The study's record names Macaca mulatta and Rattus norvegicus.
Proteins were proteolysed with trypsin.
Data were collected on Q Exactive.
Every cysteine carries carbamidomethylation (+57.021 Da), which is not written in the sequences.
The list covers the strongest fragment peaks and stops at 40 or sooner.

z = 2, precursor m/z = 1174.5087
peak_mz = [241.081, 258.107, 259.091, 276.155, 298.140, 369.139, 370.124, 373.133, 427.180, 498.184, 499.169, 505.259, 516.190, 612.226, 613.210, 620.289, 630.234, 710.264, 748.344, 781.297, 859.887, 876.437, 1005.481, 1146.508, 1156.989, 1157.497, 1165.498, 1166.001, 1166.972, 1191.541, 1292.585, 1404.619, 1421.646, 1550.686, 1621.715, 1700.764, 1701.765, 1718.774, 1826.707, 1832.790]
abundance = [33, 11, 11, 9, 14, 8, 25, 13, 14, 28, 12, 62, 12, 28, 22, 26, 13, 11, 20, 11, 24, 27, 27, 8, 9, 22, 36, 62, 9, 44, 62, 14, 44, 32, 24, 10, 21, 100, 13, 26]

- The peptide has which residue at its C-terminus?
  Lysine (K).

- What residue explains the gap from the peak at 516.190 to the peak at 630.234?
  The spacing of 114.044 matches asparagine (N), whose residue mass is 114.043.

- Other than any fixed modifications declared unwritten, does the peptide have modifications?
  No reportable modification.

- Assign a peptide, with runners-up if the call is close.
  1) QEEENPAEETGEEKQDTQEK (prob. 0.99)

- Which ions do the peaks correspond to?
  276.155 = y2, 505.259 = y4, 620.289 = y5, 748.344 = y6, 876.437 = y7, 1005.481 = y8, 1191.541 = y10, 1292.585 = y11, 1421.646 = y12, 1550.686 = y13, 1621.715 = y14, 1718.774 = y15, 859.887 = y15++, 1832.790 = y16, 258.107 = b2, 516.190 = b4, 630.234 = b5, 1404.619 = y12-NH3, 1700.764 = y15-H2O, 241.081 = b2-NH3, 369.139 = b3-H2O, 370.124 = b3-NH3, 498.184 = b4-H2O, 499.169 = b4-NH3, 612.226 = b5-H2O, 613.210 = b5-NH3, 710.264 = b6-NH3, 781.297 = b7-NH3, 1826.707 = b16-NH3, 1165.498 = p-H2O++, 1166.001 = p-NH3++, 259.091 = internal EE, 298.140 = internal PAE, 373.133 = internal EEN, 427.180 = internal PAEE